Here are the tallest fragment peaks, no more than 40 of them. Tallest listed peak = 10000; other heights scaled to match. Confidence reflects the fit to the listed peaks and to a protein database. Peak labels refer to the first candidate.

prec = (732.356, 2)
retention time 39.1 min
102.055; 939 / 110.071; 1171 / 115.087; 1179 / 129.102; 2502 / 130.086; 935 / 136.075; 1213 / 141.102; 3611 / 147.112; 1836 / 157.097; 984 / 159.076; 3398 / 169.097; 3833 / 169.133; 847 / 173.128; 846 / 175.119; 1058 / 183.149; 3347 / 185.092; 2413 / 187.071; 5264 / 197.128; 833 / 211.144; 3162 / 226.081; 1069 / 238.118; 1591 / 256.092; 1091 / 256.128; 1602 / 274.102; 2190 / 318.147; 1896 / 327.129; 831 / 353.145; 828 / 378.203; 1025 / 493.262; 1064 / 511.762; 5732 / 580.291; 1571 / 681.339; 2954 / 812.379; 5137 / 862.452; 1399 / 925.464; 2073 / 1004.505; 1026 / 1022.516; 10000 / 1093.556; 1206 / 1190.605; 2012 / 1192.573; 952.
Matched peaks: 147.11 y1; 493.26 y5; 580.29 y6; 681.34 y7; 812.38 y8; 925.46 y9; 1022.52 y10; 511.76 y10++; 1093.56 y11; 1190.61 y12; 187.07 b2; 274.10 b3; 129.10 y1-H2O; 130.09 y1-NH3; 1004.51 y10-H2O; 256.09 b3-H2O; 353.15 b4-H2O; 159.08 a2; 141.10 int PA-CO; 157.10 int SP-CO; 169.10 int PA; 183.15 int PL-CO; 185.09 int SP; 211.14 int PL; 238.12 int ASP-H2O; 256.13 int ASP
Leading candidate: DASPAPLMTSSGTTK - 99%
Modified residues: none
Theoretical neutral mass: 1462.6974 Da
Matched intensity: 82%
Backbone bonds with an ion: 10 of 14
Order not shown by the fragments: D1-A2, S11-T14

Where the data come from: Sample source (organism): Drosophila melanogaster. Proteins were cut into peptides with trypsin. Run on Q Exactive, fragmented with HCD.